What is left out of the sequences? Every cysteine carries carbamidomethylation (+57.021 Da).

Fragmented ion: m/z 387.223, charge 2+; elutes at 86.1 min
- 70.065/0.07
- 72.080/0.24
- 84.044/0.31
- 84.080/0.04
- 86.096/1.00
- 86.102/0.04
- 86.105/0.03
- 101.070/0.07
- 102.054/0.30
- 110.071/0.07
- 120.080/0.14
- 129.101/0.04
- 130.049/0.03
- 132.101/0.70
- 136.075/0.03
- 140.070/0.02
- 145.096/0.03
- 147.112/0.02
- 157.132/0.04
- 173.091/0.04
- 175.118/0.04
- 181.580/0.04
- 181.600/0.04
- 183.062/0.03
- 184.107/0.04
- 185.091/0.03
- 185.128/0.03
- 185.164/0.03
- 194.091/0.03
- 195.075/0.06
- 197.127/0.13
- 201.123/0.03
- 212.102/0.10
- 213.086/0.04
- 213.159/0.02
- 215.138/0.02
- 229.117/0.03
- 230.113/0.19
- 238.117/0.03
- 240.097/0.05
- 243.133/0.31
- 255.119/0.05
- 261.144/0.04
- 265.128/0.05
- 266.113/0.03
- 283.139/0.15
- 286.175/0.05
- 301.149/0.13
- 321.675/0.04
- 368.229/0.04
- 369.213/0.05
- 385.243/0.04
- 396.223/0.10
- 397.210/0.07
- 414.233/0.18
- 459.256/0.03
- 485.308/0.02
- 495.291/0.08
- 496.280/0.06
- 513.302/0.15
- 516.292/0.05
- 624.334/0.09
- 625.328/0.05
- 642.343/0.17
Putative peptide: QTALVEL (0.98)
Explained intensity: 77%
Bonds covered: 5 of 6
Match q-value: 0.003
Peak assignments: 132.10 y1 +L, 261.14 y2 +E, 230.11 b2 +QT, 301.15 b3 +A, 414.23 b4 +L, 513.30 b5 +V, 642.34 b6 +E, 243.13 y2-18, 212.10 b2-18, 213.09 b2-17, 283.14 b3-18, 396.22 b4-18, 397.21 b4-17, 495.29 b5-18, 496.28 b5-17, 624.33 b6-18, 101.07 a1, 485.31 a5, 145.10 int(TA-28), 157.13 int(AL-28), 173.09 int(TA), 185.13 int(AL), 185.16 int(LV-28), 201.12 int(VE-28), 213.16 int(LV), 229.12 int(VE), 286.18 int(TAL), 385.24 int(TALV), 72.08 immonium V, 84.04 immonium E-18, 86.10 immonium L/I, 102.05 immonium E

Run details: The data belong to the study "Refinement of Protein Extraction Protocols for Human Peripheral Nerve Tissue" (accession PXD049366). The sample was prepared from Homo sapiens. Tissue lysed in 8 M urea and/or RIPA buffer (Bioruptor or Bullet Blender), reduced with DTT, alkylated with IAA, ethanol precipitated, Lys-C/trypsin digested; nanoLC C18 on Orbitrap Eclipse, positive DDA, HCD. Sample details: material: sural nerve tissue, fresh frozen; extract: RIPA buffer then 8 M urea, Bullet Blender; dose: 4700 µg tissue. Cleavage enzyme: trypsin. Which instrument and fragmentation? Orbitrap Eclipse and HCD.